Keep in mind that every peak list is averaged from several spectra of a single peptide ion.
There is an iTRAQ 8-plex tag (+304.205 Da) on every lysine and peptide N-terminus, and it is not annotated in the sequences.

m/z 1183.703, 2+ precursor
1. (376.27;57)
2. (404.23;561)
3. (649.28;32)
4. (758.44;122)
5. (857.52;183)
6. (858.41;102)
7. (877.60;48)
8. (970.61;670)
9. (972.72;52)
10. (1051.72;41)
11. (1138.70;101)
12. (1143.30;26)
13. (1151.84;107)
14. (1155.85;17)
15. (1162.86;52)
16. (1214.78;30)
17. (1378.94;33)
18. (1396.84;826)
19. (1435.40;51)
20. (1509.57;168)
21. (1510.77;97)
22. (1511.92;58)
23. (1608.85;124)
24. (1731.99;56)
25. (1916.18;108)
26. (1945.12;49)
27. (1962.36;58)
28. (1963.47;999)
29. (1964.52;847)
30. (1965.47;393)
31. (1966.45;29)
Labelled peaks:
376.27 → a1
404.23 → b1
758.44 → b5
857.52 → b6
858.41 → b6 isotope
877.60 → y5
970.61 → b7
1214.78 → b9
1378.94 → y10-H2O
1396.84 → y10
1608.85 → y12
1731.99 → b14
1916.18 → b16
1945.12 → y16-H2O
Suggested sequence: VPTGVVIPFGSMELALK - confident
Formula: C96[13C]14H184N24[15N]2O28S | Theoretical neutral mass: 2365.3904 Da | Matched intensity: 49% | Protein's organism: Arabidopsis thaliana | Order not fixed by the main ion series: P2-V5, P8-F9, G10-M12, E13-L14, A15-L16

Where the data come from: The sample under study is from Arabidopsis thaliana. Precursor fragmentation: CID. Expect fragment mass errors of up to 0.5 m/z.